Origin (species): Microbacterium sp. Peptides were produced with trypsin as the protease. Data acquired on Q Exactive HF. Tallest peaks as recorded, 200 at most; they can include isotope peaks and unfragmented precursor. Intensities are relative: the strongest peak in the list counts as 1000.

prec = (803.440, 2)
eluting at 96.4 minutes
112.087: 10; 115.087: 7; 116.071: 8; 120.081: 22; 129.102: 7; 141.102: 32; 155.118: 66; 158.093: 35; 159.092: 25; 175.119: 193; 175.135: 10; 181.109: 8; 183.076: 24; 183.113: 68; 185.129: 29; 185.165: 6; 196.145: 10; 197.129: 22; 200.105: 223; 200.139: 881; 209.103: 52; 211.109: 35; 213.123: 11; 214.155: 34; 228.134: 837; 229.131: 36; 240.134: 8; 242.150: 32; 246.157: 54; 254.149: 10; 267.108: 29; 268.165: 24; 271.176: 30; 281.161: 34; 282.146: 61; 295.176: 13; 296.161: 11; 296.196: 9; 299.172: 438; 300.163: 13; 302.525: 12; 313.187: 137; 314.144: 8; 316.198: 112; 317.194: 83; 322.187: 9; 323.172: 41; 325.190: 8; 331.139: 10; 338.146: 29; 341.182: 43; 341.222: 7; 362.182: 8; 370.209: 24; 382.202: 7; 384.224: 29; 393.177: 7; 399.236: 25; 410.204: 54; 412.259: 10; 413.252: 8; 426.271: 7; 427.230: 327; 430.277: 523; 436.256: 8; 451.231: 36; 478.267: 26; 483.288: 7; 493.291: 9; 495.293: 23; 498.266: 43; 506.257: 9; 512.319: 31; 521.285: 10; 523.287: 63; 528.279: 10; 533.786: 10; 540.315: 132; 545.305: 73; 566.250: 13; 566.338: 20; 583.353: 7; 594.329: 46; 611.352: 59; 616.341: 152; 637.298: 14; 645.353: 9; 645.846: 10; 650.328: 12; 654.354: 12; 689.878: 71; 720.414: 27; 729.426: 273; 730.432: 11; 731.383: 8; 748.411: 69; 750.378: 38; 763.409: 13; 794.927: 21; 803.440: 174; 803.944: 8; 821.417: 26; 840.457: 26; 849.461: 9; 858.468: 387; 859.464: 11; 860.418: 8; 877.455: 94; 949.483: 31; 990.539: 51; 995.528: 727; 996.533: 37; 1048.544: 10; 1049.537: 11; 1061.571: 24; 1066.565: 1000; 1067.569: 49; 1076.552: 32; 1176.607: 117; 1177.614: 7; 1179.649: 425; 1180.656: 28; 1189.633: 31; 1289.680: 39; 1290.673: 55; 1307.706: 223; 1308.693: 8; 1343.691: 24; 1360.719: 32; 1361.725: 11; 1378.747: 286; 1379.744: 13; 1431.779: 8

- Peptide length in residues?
  15 residues long.

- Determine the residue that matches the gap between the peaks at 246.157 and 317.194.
  For a gap of 71.037, the match is alanine (A), with residue mass 71.037.

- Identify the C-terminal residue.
  That is arginine (R).

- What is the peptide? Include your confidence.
  NIAQIAHEIADLAAR (0.99)

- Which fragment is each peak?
  175.119 [y1], 246.157 [y2], 317.194 [y3], 430.277 [y4], 545.305 [y5], 616.341 [y6], 729.426 [y7], 858.468 [y8], 995.528 [y9], 498.266 [y9 2+], 1066.565 [y10], 533.786 [y10 2+], 1179.649 [y11], 1307.706 [y12], 654.354 [y12 2+], 1378.747 [y13], 689.878 [y13 2+], 228.134 [b2], 299.172 [b3], 427.230 [b4], 540.315 [b5], 611.352 [b6], 748.411 [b7], 877.455 [b8], 990.539 [b9], 1061.571 [b10], 1176.607 [b11], 1289.680 [b12], 645.353 [b12 2+], 1360.719 [b13], 158.093 [y1-NH3], 229.131 [y2-NH3], 300.163 [y3-NH3], 413.252 [y4-NH3], 528.279 [y5-NH3], 840.457 [y8-H2O], 1049.537 [y10-NH3], 1290.673 [y12-NH3], 645.846 [y12-NH3 2+], 211.109 [b2-NH3], 281.161 [b3-H2O], 282.146 [b3-NH3], 410.204 [b4-NH3], 523.287 [b5-NH3], 594.329 [b6-NH3], 731.383 [b7-NH3], 860.418 [b8-NH3], 1343.691 [b13-NH3], 200.139 [a2], 271.176 [a3], 399.236 [a4], 512.319 [a5], 583.353 [a6], 720.414 [a7], 849.461 [a8], 794.927 [p-NH3 2+], 803.440 [p 2+], 181.109 [internal-AH-CO], 185.129 [internal-IA], 200.105 [internal-AQ], 209.103 [internal-AH], 214.155 [internal-QI-CO], 242.150 [internal-QI], 267.108 [internal-HE], 313.187 [internal-IAQ], 322.187 [internal-IAH], 338.146 [internal-AHE], 384.224 [internal-AQIA], 426.271 [internal-IAQI], 451.231 [internal-IAHE], 112.087 [R-NH3 immonium], 730.432 [y7 isotope], 803.944 [p 2+ isotope], 859.464 [y8 isotope], 996.533 [y9 isotope], 1067.569 [y10 isotope], 1177.614 [b11 isotope], 1180.656 [y11 isotope], 1361.725 [b13 isotope], 1379.744 [y13 isotope]

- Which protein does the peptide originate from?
  Dihydrolipoamide acetyltransferase component of pyruvate dehydrogenase complex (MLI01_19820, A0A4Y4BAF7, Microbacterium maritypicum), residues 469 to 483; the same sequence is also encoded elsewhere (other genes: 1).

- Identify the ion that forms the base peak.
  m/z 1066.565 is y10: the last 10 residues (AHEIADLAAR), charge 1+.